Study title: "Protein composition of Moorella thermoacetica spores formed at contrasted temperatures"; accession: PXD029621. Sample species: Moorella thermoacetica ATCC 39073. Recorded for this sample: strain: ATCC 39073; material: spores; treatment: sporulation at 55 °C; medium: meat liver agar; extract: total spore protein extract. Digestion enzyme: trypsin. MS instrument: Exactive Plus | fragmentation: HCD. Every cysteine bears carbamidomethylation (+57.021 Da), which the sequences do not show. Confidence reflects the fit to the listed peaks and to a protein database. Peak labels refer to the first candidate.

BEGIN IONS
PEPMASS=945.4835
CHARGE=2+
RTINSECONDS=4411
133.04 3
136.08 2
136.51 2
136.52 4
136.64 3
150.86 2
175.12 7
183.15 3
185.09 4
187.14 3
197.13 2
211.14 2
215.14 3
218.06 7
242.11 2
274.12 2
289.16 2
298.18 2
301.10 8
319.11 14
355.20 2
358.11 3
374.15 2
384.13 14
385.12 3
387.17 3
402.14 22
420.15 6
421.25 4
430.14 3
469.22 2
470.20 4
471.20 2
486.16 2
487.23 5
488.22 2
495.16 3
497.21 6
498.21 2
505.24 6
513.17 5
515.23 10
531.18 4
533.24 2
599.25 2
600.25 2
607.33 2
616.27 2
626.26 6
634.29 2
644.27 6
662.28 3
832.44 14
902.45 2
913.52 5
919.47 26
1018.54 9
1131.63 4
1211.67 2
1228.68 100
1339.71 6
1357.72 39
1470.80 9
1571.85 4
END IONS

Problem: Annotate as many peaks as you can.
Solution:
y1 +R	175.12
y3 +FV	421.25
y4 +W	607.33
y6 +PQ	832.44
y7 +S	919.47
y8 +V	1018.54
y9 +L	1131.63
y10 +P	1228.68
y11 +E	1357.72
y12 +I	1470.80
y13 +T	1571.85
b2 +CG	218.06
b3 +T	319.11
b4 +T	420.15
b5 +I	533.24
b6 +E	662.28
y7-NH3	902.45
y11-H2O	1339.71
b3-H2O	301.10
b4-H2O	402.14
b5-H2O	515.23
b6-H2O	644.27
a1	133.04
a5	505.24
a6	634.29
internal-PL-CO	183.15
internal-SP	185.09
internal-TI-CO	187.14
internal-TI-H2O	197.13
internal-PL	211.14
internal-TI	215.14

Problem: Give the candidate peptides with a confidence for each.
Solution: CGTTIEPLVSPQWFVR
Confidence: 0.99